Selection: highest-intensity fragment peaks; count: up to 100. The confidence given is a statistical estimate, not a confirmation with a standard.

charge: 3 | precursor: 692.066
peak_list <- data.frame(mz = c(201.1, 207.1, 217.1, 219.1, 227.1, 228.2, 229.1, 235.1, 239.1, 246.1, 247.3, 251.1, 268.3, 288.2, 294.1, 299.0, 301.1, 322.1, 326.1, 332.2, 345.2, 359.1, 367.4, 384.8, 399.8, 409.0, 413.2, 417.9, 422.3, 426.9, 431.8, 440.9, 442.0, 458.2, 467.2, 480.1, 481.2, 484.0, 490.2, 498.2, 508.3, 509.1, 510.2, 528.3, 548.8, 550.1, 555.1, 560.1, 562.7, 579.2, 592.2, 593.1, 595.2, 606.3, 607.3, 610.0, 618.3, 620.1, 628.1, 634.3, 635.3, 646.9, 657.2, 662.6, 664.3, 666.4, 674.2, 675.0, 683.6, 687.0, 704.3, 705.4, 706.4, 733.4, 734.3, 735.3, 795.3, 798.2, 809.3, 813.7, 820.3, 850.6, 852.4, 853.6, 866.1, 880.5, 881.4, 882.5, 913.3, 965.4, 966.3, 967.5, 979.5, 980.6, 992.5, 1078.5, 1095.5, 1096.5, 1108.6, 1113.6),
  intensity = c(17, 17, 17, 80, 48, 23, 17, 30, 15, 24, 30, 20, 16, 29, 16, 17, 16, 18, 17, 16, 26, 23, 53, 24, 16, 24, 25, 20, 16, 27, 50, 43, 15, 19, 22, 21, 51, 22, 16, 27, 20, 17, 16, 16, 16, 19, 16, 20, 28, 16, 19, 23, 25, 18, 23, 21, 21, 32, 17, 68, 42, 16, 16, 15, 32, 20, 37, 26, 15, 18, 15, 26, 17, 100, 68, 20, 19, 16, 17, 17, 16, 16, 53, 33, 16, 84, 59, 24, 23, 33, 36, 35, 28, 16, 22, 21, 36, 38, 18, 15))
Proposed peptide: IPRPAVVFVENGEAHLVVK [near certain, 99%]
Mods: none; Elemental formula: C96H156N26O25; Calculated monoisotopic mass: 2073.1735 Da; Cleavages seen: 13 of 18; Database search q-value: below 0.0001; Protein match: Diaminopimelate decarboxylase (lysA, P23630); Observed mass: 2073.176 Da; Stretches of unproven order: I1-A5, V18-K19
Labelled peaks: {"246.1": "y2", "345.2": "y3", "458.2": "y4", "595.2": "y5", "666.4": "y6", "795.3": "y7", "852.4": "y8", "484.0": "y9^2+", "1095.5": "y10", "268.3": "b5^2+", "634.3": "b6", "733.4": "b7", "367.4": "b7^2+", "880.5": "b8", "440.9": "b8^2+", "979.5": "b9", "490.2": "b9^2+", "1108.6": "b10", "481.2": "y13^3+ or b9-H2O^2+", "881.4": "b8 iso1", "980.6": "b9 iso1"}

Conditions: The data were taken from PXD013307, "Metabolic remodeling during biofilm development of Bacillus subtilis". The sample was sourced from Bacillus subtilis subsp. subtilis NCIB 3610 = ATCC 6051 = DSM 10. The sample: strain: NCIB 3610; material: pellicle biofilm cells; time: 32 h. Peptides were generated by digestion with trypsin. Fragmentation by HCD. The fragment scans are low resolution (about ±0.5 m/z).